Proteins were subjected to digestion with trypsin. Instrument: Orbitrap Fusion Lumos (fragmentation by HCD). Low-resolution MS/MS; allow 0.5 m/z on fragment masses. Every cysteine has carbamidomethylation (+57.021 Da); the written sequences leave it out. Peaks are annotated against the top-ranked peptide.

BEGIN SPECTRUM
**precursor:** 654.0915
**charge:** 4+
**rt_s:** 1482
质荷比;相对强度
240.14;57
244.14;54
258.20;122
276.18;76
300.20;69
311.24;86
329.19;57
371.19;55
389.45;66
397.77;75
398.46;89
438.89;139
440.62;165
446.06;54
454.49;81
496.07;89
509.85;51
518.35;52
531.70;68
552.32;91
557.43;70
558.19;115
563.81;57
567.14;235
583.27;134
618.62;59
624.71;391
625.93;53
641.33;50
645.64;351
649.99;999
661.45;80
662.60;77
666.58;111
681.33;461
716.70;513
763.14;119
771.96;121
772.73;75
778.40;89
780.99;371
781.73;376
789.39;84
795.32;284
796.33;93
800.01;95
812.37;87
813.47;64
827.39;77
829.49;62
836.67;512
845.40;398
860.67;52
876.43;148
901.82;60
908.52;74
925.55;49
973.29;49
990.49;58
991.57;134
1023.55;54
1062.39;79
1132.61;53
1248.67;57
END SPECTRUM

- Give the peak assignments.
  276.18 is y2, 661.45 is y6, 789.39 is y7, 876.43 is y8, 438.89 is y8²⁺, 990.49 is y9, 496.07 is y9²⁺, 1132.61 is y11, 567.14 is y11²⁺, 624.71 is y12²⁺, 681.33 is y13²⁺, 716.70 is y14²⁺, 780.99 is y15²⁺, 845.40 is y16²⁺, 563.81 is y16³⁺, 763.14 is y21³⁺, 925.55 is b8, 258.20 is y2-H2O, 371.19 is y3-H2O, 771.96 is y15-H2O²⁺, 311.24 is b3-NH3, 552.32 is b5-NH3, 795.32 is b7-NH3, 908.52 is b8-NH3, 300.20 is a3, 454.49 is y13³⁺ or b8-H2O²⁺, 812.37 is b7 or b15²⁺, 649.99 is prec-H2O⁴⁺, 796.33 is b7-NH3 iso1

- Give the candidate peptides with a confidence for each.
  QAQKINELQEALDAANSKNASLEK
Match probability: 99%
Also possible: none close

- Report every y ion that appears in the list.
  y2, y6, y7, y8, y9, y11, y12, y13, y14, y15, y16 and y21.

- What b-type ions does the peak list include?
  b8.

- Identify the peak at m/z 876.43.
  The signal at m/z 876.43 corresponds to y8, namely the last 8 residues (SKNASLEK), charge 1+.